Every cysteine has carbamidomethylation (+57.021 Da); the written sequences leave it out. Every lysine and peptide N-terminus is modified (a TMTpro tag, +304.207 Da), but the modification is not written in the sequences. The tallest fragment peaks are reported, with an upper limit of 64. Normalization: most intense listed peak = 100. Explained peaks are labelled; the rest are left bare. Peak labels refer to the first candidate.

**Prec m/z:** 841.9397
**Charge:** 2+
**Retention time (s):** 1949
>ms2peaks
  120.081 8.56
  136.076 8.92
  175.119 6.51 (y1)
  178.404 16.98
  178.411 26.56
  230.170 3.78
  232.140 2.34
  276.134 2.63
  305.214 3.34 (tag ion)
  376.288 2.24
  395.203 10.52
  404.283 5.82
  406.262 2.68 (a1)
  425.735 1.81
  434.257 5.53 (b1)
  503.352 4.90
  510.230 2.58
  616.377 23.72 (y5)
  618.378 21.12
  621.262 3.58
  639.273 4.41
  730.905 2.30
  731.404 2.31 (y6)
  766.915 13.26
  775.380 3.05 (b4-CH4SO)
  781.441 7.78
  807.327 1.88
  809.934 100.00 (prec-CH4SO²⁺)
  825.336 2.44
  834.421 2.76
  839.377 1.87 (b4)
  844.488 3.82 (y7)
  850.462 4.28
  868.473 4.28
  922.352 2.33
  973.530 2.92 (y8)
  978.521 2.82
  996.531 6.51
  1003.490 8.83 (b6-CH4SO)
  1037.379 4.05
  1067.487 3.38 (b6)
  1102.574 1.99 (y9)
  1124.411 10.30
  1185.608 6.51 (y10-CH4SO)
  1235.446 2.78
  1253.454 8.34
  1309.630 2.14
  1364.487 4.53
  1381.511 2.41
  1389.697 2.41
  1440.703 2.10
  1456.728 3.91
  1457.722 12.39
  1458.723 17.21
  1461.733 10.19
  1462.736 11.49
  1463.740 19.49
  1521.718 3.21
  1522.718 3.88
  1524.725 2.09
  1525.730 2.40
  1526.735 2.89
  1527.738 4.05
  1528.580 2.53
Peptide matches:
#1 EM[+15.9949]EELDTLNIR 80%
Measured neutral mass: 1681.865 Da

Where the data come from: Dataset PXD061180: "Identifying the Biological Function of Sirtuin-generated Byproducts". Species: Homo sapiens. The sample: strain: HCT116; material: cell lysate; extract: soluble fraction after 48-58 °C heat gradient; multiplexed treatments: water control, O-acetyl-ADP-ribose, ADP-ribose, nicotinamide, NAD, AMP (1 mM each). Proteolysis: trypsin. The instrument was Orbitrap Fusion Lumos, and the fragmentation method was HCD.